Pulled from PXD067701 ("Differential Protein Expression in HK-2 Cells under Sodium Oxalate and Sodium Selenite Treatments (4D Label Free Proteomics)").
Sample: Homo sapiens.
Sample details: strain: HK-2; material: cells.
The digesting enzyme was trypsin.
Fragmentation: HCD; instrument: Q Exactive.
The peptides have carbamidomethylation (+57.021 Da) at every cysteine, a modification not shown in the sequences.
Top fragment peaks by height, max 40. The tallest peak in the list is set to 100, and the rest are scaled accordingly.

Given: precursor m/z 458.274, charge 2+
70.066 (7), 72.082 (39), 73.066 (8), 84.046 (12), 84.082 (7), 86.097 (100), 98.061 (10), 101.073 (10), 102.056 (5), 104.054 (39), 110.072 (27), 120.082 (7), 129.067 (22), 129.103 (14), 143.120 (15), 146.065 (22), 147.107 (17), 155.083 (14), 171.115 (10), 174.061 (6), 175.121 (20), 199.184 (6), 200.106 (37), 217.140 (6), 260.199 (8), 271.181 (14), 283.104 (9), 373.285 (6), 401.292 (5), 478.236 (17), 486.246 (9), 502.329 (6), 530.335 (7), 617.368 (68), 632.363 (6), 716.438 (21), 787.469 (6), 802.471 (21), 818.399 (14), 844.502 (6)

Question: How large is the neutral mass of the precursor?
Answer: Computed: 914.533 Da. Method: (m/z − 1.00728) × 2.

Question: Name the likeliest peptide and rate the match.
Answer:
#1 AGAVSELLR (99%)

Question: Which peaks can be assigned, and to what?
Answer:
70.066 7 none
72.082 39 immonium V
73.066 8 none
84.046 12 immonium E-H2O
84.082 7 none
86.097 100 immonium L/I
98.061 10 none
101.073 10 a(2)+
102.056 5 immonium E
104.054 39 none
110.072 27 none
120.082 7 none
129.067 22 b(2)+
129.103 14 none
143.120 15 internal AV-CO
146.065 22 none
147.107 17 none
155.083 14 none
171.115 10 internal AV
174.061 6 none
175.121 20 y(1)+
199.184 6 none
200.106 37 b(3)+
217.140 6 none
260.199 8 none
271.181 14 y(2)-NH3+
283.104 9 none
373.285 6 none
401.292 5 y(3)+
478.236 17 none
486.246 9 none
502.329 6 none
530.335 7 y(4)+
617.368 68 y(5)+
632.363 6 none
716.438 21 y(6)+
787.469 6 y(7)+
802.471 21 none
818.399 14 none
844.502 6 y(8)+

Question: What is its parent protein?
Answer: Talin-1 (TLN1, Q9Y490), residues 616 to 624.

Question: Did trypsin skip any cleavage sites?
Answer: The peptide contains none.

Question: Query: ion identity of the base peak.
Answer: At m/z 86.097 the ion is immonium L/I, which denotes the immonium ion of leucine or isoleucine.